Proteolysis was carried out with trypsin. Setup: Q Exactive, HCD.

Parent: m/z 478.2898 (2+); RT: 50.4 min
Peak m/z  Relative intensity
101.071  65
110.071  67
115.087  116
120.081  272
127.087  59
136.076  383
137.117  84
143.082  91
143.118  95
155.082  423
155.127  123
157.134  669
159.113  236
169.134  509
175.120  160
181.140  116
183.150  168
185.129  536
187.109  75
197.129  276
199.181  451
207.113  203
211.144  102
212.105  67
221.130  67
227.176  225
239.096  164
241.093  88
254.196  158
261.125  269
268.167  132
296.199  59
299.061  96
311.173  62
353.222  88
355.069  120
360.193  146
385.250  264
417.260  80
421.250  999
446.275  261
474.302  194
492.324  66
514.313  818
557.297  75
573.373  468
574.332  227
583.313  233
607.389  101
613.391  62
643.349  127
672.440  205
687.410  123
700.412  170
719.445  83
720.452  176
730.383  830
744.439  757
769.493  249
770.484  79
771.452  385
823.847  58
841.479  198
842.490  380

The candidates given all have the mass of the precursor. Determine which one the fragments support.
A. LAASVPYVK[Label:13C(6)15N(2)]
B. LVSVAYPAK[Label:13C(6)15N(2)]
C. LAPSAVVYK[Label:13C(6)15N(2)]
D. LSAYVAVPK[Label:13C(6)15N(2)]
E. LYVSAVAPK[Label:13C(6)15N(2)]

Result: A, LAASVPYVK[Label:13C(6)15N(2)].

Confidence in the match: 0.99
Labelled peaks: y4 (514.313) | a2 (157.134) | b2 (185.129) | y7 (771.452) | immonium Y (136.076) | y8 (842.490) | y6 (700.412) | y2 (254.196) | internal-VPY (360.193) | y1 (155.127) | y1-18 (137.117) | y3 (417.260)